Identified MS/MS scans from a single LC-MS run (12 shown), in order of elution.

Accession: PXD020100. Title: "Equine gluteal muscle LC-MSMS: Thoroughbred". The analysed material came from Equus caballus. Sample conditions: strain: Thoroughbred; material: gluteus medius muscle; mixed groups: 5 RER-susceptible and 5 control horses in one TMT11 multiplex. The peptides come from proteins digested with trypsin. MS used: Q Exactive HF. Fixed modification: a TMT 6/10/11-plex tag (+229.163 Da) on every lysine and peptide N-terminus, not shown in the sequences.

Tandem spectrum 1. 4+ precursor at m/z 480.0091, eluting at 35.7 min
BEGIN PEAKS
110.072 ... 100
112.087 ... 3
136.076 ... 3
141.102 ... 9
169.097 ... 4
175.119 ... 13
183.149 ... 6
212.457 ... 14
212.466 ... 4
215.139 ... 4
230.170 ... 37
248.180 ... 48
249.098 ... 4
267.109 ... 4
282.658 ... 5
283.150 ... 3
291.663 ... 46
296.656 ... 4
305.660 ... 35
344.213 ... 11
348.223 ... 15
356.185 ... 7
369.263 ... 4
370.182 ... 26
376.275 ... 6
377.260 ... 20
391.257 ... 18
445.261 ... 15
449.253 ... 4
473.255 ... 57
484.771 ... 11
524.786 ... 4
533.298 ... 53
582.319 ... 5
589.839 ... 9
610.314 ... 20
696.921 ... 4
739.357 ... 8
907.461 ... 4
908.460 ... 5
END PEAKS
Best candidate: NEHELPASDKYR (prob. 99%)
Elemental formula: C78[13C]8H135N21[15N]2O26 | Bonds covered: 9 of 11 | Taxon: Equus caballus
Fragment annotation:
110.072: immonium H
112.087: immonium R-NH3
136.076: immonium Y
141.102: int PA-CO
169.097: int PA
175.119: y1
230.170: whole tag
249.098: int EH-H2O
267.109: int EH
296.656: b3-H2O++
305.660: b3++
344.213: b1
348.223: y3++
370.182: b4++
445.261: a2
449.253: y5++
473.255: b2
484.771: y6++
524.786: y7-NH3++
533.298: y7++
582.319: a3
589.839: y8++
610.314: b3
739.357: b4

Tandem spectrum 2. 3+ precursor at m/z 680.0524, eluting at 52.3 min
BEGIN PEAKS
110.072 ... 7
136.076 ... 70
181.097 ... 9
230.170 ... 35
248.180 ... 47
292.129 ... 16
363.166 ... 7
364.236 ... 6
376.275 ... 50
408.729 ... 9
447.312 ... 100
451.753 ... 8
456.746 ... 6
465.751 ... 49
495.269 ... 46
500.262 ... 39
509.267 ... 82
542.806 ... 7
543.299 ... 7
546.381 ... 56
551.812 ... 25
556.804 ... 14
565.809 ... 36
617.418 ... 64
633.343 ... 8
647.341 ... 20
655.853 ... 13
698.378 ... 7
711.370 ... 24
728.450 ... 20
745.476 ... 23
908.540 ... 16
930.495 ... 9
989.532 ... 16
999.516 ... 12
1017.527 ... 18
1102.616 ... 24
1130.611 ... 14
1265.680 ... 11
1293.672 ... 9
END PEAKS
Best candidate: RGSNATNSLYQAVAK (prob. 99%)
Elemental formula: C82[13C]8H150N24[15N]2O27 | Bonds covered: 9 of 14
Fragment annotation:
136.076: immonium Y
230.170: whole tag
292.129: int YQ
363.166: int YQA
376.275: y1
408.729: b6++
447.312: y2
456.746: b7-H2O++
465.751: b7++
500.262: b8-H2O++
509.267: b8++
546.381: y3
556.804: b9-H2O++
565.809: b9++
617.418: y4
647.341: b10++
698.378: b5-NH3
711.370: b11++
728.450: y5-NH3
745.476: y5
908.540: y6
930.495: b7
989.532: a8
999.516: b8-H2O
1017.527: b8
1102.616: a9
1130.611: b9
1265.680: a10
1293.672: b10

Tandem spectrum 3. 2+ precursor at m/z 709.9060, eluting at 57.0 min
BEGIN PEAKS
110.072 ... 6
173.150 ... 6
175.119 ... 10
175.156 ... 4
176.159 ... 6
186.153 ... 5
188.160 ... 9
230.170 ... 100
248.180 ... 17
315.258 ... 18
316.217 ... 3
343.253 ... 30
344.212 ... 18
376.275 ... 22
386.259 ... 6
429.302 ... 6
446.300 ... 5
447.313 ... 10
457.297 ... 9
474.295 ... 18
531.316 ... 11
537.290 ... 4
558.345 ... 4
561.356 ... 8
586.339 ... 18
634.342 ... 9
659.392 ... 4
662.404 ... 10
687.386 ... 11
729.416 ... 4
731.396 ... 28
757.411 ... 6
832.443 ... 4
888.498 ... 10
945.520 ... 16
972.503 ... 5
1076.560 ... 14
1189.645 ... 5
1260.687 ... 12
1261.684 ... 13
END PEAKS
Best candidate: LMGPETNAK (prob. 99%)
Elemental formula: C56[13C]8H109N13[15N]2O18S | Bonds covered: 7 of 8 | Taxon: Equus caballus
Fragment annotation:
230.170: whole tag
315.258: a1
343.253: b1
376.275: y1
429.302: y2-H2O
446.300: a2
447.313: y2
474.295: b2
531.316: b3
561.356: y3
662.404: y4
729.416: a5
757.411: b5
888.498: y6
945.520: y7
972.503: b7
1076.560: y8

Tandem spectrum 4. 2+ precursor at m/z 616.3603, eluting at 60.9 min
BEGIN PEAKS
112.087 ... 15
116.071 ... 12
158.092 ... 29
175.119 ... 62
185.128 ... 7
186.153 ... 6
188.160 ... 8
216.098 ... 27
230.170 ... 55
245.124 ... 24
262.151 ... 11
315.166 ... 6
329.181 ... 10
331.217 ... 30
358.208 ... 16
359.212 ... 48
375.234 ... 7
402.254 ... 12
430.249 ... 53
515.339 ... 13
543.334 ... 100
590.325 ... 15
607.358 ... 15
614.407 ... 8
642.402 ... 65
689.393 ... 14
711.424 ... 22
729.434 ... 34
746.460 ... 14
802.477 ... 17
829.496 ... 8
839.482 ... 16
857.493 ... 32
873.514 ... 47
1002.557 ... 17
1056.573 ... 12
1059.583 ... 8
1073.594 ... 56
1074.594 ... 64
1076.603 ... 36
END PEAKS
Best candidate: EALVSQLSR (prob. 99%)
Elemental formula: C50[13C]4H95N14[15N]O17 | Bonds covered: 8 of 8
Fragment annotation:
112.087: immonium R-NH3
158.092: y1-NH3
175.119: y1
185.128: int AL
216.098: int SQ
230.170: whole tag
245.124: y2-NH3
262.151: y2
315.166: int VSQ
329.181: int SQL
331.217: a1
358.208: y3-NH3
359.212: b1
375.234: y3
402.254: a2
430.249: b2
515.339: a3
543.334: b3
590.325: y5
607.358: p-H2O++
614.407: a4
642.402: b4
689.393: y6
711.424: b5-H2O
729.434: b5
802.477: y7
829.496: a6
839.482: b6-H2O
857.493: b6
873.514: y8

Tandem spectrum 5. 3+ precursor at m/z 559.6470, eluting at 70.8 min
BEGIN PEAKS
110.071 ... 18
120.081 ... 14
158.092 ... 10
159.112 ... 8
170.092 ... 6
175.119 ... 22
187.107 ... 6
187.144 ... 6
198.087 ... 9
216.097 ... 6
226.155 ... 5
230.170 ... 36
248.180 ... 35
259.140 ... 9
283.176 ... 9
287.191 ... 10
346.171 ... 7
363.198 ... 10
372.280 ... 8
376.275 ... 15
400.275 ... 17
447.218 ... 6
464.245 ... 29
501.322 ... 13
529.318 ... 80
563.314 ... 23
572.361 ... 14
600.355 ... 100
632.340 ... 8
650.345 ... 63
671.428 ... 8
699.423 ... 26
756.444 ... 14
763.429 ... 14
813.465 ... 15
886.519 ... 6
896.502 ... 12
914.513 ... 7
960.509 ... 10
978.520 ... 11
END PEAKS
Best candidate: GIEAVGGTLSVTSTR (prob. 99%)
Elemental formula: C68[13C]4H126N19[15N]O25 | Bonds covered: 13 of 14
Fragment annotation:
158.092: y1-NH3
159.112: int SV-CO
175.119: y1
187.107: int SV
198.087: int GGT-H2O
216.097: int GGT
230.170: whole tag
259.140: y2-NH3
287.191: b1
346.171: y3-NH3
363.198: y3
372.280: a2
400.275: b2
447.218: y4-NH3
464.245: y4
501.322: a3
529.318: b3
563.314: y5
572.361: a4
600.355: b4
632.340: y6-H2O
650.345: y6
671.428: a5
699.423: b5
756.444: b6
763.429: y7
813.465: b7
886.519: a8
896.502: b8-H2O
914.513: b8
960.509: y10-H2O
978.520: y10

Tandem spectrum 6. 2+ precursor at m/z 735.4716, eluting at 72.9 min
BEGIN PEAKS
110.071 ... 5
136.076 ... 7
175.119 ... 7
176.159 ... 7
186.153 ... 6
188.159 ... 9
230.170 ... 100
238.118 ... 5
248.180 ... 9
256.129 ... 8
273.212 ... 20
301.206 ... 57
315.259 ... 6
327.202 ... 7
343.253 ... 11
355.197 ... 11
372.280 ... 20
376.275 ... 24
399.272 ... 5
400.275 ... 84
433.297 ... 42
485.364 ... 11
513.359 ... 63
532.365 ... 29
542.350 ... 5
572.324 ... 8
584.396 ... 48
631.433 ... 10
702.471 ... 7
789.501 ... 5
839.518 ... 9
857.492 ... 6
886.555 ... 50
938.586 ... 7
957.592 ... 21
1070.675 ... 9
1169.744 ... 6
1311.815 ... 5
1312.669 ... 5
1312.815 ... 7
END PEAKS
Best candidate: AVIAPSAVVGK (prob. 99%)
Elemental formula: C62[13C]8H122N14[15N]2O17 | Bonds covered: 10 of 10 | Taxon: Equus caballus
Fragment annotation:
230.170: whole tag
238.118: int APS-H2O
256.129: int APS
273.212: a1
301.206: b1
327.202: int AVVG
355.197: int PSAV
372.280: a2
376.275: y1
400.275: b2
433.297: y2
485.364: a3
513.359: b3
532.365: y3
584.396: b4
631.433: y4
702.471: y5
789.501: y6
839.518: b7
886.555: y7
938.586: b8
957.592: y8
1070.675: y9
1169.744: y10

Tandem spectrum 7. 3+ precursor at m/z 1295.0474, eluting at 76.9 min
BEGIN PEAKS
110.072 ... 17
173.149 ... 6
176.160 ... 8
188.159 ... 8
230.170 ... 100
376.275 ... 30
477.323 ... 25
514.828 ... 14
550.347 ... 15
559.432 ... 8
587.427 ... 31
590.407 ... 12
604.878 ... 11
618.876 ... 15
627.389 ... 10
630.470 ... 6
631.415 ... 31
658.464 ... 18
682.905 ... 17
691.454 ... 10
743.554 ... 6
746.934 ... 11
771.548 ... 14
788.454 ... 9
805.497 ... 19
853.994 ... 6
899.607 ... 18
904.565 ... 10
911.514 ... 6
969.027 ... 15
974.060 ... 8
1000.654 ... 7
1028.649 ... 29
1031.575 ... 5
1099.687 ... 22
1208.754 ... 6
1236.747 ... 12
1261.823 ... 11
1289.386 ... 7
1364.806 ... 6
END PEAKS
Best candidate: KALQEAHQQTLDDLQAEEDKVNTLTK (prob. 99%)
Elemental formula: C157[13C]16H288N40[15N]4O55 | Bonds covered: 19 of 25
Fragment annotation:
110.072: immonium H
230.170: whole tag
376.275: y1
477.323: y2
514.828: b5++
550.347: b6++
559.432: a1
587.427: b1
590.407: y3
618.876: b7++
630.470: a2
631.415: y7++
658.464: b2
682.905: b8++
691.454: y4
743.554: a3
746.934: b9++
771.548: b3
788.454: b10-H2O++
805.497: y5
853.994: b11++
899.607: b4
904.565: y6
911.514: b12++
969.027: b13++
974.060: y13++
1000.654: a5
1028.649: b5
1031.575: y14++
1099.687: b6
1208.754: a7
1236.747: b7
1261.823: y7
1289.386: p-NH3+++
1364.806: b8

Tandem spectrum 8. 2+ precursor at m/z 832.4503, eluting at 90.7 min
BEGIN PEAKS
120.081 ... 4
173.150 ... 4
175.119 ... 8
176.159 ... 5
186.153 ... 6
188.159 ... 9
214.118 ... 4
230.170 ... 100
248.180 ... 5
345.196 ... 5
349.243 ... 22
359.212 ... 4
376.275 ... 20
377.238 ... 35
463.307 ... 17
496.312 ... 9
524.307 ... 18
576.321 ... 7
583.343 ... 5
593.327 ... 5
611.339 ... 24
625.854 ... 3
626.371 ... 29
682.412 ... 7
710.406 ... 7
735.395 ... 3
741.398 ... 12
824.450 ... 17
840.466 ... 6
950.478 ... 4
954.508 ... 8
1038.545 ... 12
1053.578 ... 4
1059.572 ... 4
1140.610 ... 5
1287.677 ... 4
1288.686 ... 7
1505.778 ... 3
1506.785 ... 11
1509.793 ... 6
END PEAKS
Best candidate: FFSVNVDYSK (prob. 99%)
Elemental formula: C73[13C]8H120N14[15N]2O21 | Bonds covered: 9 of 9 | Taxon: Equus caballus
Fragment annotation:
120.081: immonium F
214.118: int VN
230.170: whole tag
349.243: a1
376.275: y1
377.238: b1
463.307: y2
496.312: a2
524.307: b2
583.343: a3
593.327: b3-H2O
611.339: b3
626.371: y3
682.412: a4
710.406: b4
741.398: y4
824.450: b5
840.466: y5
954.508: y6
1038.545: b7
1053.578: y7
1140.610: y8
1287.677: y9

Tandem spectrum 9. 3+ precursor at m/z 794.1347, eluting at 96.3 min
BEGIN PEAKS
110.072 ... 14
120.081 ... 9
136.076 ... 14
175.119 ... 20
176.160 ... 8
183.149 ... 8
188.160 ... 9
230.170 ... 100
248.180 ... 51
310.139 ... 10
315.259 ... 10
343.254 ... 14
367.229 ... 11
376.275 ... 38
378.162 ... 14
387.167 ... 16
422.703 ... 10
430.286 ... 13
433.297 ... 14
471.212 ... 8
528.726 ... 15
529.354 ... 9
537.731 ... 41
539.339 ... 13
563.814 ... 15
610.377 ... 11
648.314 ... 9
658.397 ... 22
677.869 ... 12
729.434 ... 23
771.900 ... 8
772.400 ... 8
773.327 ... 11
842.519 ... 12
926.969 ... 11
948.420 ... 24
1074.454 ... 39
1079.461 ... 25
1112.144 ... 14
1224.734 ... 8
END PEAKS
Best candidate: LSVEALNSLTGEFKGK (prob. 99%)
Elemental formula: C99[13C]12H185N22[15N]3O31 | Bonds covered: 9 of 15 | Taxon: Equus caballus
Fragment annotation:
120.081: immonium F
230.170: whole tag
315.259: a1
343.254: b1
376.275: y1
430.286: b2
433.297: y2
529.354: b3
658.397: b4
729.434: b5
842.519: b6
1224.734: y7

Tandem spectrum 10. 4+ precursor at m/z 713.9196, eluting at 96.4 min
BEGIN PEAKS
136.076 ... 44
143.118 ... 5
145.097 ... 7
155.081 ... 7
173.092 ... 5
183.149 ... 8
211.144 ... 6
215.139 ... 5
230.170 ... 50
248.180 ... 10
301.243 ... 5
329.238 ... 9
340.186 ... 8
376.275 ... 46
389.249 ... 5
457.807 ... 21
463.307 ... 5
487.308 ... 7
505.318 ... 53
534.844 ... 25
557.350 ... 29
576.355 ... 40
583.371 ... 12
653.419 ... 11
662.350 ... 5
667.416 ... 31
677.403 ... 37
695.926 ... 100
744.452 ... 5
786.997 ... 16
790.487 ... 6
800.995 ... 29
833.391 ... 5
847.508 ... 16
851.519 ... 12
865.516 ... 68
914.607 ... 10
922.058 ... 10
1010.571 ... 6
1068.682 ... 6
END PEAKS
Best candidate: VLDKPGPPAGPLEIYGLTAEK (prob. 99%)
Elemental formula: C124[13C]12H221N26[15N]3O36 | Bonds covered: 17 of 20 | Taxon: Equus caballus
Fragment annotation:
136.076: immonium Y
145.097: int TA-CO
155.081: int PG
173.092: int TA
183.149: int PL-CO
211.144: int PL
215.139: int LT
230.170: whole tag
301.243: a1
329.238: b1
340.186: int PLE
376.275: y1
457.807: b4++
487.308: y2-H2O
505.318: y2
534.844: b6++
557.350: b3
576.355: y3
583.371: b7++
667.416: b9++
677.403: y4
695.926: b10++
744.452: b11++
790.487: y5
800.995: b12++
847.508: y6
865.516: b13++
914.607: b4
922.058: b14++
1010.571: y7
1068.682: b6

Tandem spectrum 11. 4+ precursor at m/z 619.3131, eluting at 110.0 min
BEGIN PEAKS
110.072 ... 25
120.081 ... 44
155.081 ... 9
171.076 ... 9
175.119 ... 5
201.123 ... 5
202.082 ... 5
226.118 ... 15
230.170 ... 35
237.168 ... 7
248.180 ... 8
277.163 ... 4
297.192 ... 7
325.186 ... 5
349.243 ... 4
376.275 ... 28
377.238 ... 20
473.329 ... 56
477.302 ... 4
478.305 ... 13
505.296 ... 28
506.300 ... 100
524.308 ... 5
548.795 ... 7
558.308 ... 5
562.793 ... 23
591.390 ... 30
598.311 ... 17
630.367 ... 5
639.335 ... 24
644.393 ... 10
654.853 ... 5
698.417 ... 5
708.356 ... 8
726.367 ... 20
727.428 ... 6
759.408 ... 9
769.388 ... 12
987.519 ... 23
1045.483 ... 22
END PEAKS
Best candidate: FFDSFGDLSNPGAVM(ox)GNPK (prob. 95%)
Elemental formula: C106[13C]8H170N24[15N]2O33S | Bonds covered: 9 of 18 | Taxon: Equus caballus
Fragment annotation:
120.081: immonium F
155.081: int PG
201.123: int LS
202.082: int SN
226.118: int PGA
230.170: whole tag
237.168: y2++
325.186: int PGAV
349.243: a1
376.275: y1
377.238: b1
473.329: y2
506.300: b2-H2O
524.308: b2
558.308: y9++
639.335: b3
644.393: y4
708.356: b4-H2O
726.367: b4
727.428: y5-CH4SO
1045.483: b7

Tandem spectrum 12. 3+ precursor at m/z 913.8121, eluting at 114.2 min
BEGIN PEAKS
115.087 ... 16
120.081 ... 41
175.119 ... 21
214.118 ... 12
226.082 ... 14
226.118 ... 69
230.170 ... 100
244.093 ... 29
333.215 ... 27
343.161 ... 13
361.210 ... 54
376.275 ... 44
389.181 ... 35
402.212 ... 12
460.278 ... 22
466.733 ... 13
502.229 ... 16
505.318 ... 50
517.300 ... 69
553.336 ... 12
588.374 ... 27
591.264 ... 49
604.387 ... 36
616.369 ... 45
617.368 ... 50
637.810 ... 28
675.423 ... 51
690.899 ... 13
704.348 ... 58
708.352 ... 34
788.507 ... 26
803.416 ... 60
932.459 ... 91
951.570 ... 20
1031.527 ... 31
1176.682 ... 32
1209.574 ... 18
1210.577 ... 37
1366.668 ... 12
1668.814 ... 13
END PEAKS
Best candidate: DMDLVEVNEAFAPQYLAVEK (prob. 99%)
Elemental formula: C118[13C]8H197N25[15N]2O38S | Bonds covered: 12 of 19 | Taxon: Equus caballus
Fragment annotation:
120.081: immonium F
214.118: int VN
226.082: int NE-H2O
226.118: int PQ
230.170: whole tag
244.093: int NE
343.161: int EVN
376.275: y1
389.181: int PQY
505.318: y2
591.264: b3
604.387: y3
675.423: y4
704.348: b4
788.507: y5
803.416: b5
932.459: b6
951.570: y6
1031.527: b7
1176.682: y8
Likely co-fragmented peptide: MVGVPAAFDMMLTGR, charge 2, m/z 912.97; its peaks: y1 175.119, b2 460.278, b3 517.300, b4 616.369, y6 708.352, y11 1209.574